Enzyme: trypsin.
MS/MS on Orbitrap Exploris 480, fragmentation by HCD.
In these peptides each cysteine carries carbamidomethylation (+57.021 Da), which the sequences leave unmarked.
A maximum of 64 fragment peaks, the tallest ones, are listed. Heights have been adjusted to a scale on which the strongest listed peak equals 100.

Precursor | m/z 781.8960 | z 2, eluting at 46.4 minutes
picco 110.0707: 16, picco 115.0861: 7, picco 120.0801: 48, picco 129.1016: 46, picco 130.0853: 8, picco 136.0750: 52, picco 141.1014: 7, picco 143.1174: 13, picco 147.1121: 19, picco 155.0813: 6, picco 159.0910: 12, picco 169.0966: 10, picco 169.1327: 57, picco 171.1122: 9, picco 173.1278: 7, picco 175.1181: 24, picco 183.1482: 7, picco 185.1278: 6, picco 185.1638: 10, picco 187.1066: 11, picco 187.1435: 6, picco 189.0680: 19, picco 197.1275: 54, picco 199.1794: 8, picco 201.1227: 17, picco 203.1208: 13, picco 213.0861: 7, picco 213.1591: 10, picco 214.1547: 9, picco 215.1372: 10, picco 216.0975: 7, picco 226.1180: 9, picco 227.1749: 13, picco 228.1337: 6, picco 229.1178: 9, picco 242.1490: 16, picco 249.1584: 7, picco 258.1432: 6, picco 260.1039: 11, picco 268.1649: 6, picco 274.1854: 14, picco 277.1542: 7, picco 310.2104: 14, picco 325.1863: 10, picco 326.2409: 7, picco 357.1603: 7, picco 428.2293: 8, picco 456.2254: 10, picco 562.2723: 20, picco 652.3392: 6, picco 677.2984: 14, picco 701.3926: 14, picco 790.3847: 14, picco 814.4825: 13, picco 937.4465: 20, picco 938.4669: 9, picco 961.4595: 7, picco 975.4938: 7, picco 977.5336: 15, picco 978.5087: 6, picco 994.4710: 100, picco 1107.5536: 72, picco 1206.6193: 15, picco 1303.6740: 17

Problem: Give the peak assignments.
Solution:
120.0801 → imm. F
175.1181 → y(1)
189.0680 → b(2)
226.1180 → int GAP
228.1337 → int GGI
260.1039 → b(3)
268.1649 → int APV
310.2104 → int PVI
325.1863 → int GAPV
357.1603 → b(4)
428.2293 → a(5)
456.2254 → b(5)
562.2723 → y(5)
652.3392 → y(12)^2
677.2984 → y(6)
790.3847 → y(7)
937.4465 → y(8)
994.4710 → y(9)
1107.5536 → y(10)
1206.6193 → y(11)
1303.6740 → y(12)

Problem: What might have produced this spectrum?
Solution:
1. MGAPVIGFIDCGGIR (prob. 99%)

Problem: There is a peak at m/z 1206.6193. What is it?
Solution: The ion y(11) gives the peak at m/z 1206.6193; it corresponds to the last 11 residues (VIGFIDCGGIR), charge 1+.

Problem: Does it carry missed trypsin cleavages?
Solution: No site was missed.

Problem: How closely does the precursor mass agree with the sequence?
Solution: +1.9 ppm, based on a calculated m/z of 781.8945.

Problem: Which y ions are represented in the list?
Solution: y1, y5, y6, y7, y8, y9, y10, y11 and y12.